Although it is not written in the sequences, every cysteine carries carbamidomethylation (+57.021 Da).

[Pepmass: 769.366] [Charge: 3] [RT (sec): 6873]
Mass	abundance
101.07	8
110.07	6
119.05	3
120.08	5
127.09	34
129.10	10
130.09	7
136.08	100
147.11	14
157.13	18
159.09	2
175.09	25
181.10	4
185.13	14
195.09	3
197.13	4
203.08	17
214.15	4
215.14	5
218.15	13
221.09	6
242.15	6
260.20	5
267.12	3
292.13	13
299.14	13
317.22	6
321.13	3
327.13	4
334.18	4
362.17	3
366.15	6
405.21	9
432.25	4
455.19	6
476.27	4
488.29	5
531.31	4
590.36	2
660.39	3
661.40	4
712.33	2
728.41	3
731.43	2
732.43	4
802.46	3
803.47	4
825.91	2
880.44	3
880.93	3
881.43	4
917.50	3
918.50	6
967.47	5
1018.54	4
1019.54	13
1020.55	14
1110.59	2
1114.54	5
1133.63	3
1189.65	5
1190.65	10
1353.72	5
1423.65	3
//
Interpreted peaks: 147.11 (y1 +K); 218.15 (y2 +A); 317.22 (y3 +V); 432.25 (y4 +D); 531.31 (y5 +V); 880.44 (y8 +SFD); 967.47 (y9 +S); 1114.54 (y10 +F); 1423.65 (y13 +DGH); 712.33 (y13²⁺); 203.08 (b2 +AM); 366.15 (b3 +Y); 129.10 (y1-H2O); 130.09 (y1-NH3); 880.93 (y16-NH3²⁺); 175.09 (a2); 195.09 (int. GH); 214.15 (int. QI-CO); 242.15 (int. QI); 292.13 (int. YQ); 299.14 (int. YY-CO); 327.13 (int. YY); 362.17 (int. FDV); 405.21 (int. YQI); 455.19 (int. YYQ); 101.07 (imm Q); 110.07 (imm H); 120.08 (imm F); 136.08 (imm Y); 881.43 (y16-NH3²⁺ isotope)
Call: AMYYQIIDGHFSSFDVDVAK (99%)
Molecular formula: C106H152N24O32S | Monoisotopic mass: 2305.0725 Da | Intensity explained: 60% | Cleavages seen: 11 of 19 | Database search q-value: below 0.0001 | Residues whose order the peaks leave open: A1-M2, Y4-I7, D8-H10, S13-D15

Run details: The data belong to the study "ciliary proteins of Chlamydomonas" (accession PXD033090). Sample from Chlamydomonas reinhardtii. Recorded for this sample: strain: 21gr (CC-1690, mt+); genotype: wild type; material: cilia. Proteolysis: trypsin. Data were collected with HCD fragmentation on Q Exactive HF.